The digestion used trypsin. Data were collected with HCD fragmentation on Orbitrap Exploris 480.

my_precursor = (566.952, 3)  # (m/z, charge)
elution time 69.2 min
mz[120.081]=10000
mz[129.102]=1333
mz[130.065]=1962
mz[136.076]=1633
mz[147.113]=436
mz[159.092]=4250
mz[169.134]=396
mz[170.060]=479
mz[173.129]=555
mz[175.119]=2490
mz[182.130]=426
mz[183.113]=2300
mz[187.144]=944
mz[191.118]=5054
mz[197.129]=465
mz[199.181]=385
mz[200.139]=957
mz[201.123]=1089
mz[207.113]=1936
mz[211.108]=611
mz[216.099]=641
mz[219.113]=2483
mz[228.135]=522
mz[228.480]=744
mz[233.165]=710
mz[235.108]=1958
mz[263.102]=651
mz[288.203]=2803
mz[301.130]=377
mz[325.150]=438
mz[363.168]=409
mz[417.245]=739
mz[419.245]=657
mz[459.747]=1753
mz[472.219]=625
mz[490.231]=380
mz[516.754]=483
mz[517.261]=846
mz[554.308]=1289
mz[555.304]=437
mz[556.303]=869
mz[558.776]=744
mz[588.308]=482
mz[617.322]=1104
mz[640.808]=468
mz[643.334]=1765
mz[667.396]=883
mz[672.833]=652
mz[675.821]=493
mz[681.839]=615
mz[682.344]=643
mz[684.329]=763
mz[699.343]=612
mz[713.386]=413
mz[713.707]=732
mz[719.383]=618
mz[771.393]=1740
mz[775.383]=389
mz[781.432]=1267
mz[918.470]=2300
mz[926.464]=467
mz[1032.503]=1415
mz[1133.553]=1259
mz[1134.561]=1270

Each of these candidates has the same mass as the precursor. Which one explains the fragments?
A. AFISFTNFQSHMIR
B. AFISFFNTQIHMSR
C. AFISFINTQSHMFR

A fits best.

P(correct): 0.99
Assigned peaks: y1 175.119, y2 288.203, y3 419.245, y4 556.303, y5 643.334, y6 771.393, y7 918.470, y8 1032.503, y8 2+ 516.754, y9 1133.553, y11 2+ 684.329, b2 219.113, b11 2+ 640.808, y11-NH3 2+ 675.821, a2 191.118, IS-CO internal 173.129, IS-H2O internal 183.113, IS internal 201.123, SF-CO internal 207.113, TN internal 216.099, SF internal 235.108, FTN internal 363.168, F immonium 120.081, y9 iso1 1134.561